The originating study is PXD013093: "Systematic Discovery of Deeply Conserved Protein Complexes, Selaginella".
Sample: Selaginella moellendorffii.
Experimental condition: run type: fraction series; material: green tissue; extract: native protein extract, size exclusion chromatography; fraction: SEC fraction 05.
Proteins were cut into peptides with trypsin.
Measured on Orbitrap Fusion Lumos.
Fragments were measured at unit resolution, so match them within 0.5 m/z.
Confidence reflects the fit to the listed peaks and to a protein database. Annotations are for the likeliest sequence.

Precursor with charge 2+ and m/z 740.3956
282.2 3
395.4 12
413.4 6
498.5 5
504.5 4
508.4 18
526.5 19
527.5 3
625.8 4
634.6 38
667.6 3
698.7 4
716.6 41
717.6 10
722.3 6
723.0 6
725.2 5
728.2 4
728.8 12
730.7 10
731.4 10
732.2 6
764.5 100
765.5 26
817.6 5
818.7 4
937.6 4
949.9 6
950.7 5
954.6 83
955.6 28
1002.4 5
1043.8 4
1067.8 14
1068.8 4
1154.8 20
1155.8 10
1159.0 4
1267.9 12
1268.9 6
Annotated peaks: 395.4 (b4-H2O); 413.4 (b4); 498.5 (a5); 508.4 (b5-H2O); 526.5 (b5); 527.5 (b5 iso1); 634.6 (y10 2+); 667.6 (y5); 698.7 (b6-H2O); 716.6 (b6); 717.6 (b6 iso1); 731.4 (parent-H2O 2+); 764.5 (y6); 765.5 (y6 iso1); 937.6 (y7-NH3); 954.6 (y7); 955.6 (y7 iso1); 1043.8 (b9); 1067.8 (y8); 1068.8 (y8 iso1); 1154.8 (y9); 1155.8 (y9 iso1); 1159.0 (b10); 1267.9 (y10); 1268.9 (y10 iso1)
Candidate peptides:
1. VILSLW(+3.99)PETDFR, probable
Elemental formula: C69H106N16O20; Precursor mass error: -0.2 ppm; Intensity explained: 85%; Backbone bonds with an ion: 8 of 11; Residues whose order the peaks leave open: V1-I2, E8-T9, F11-R12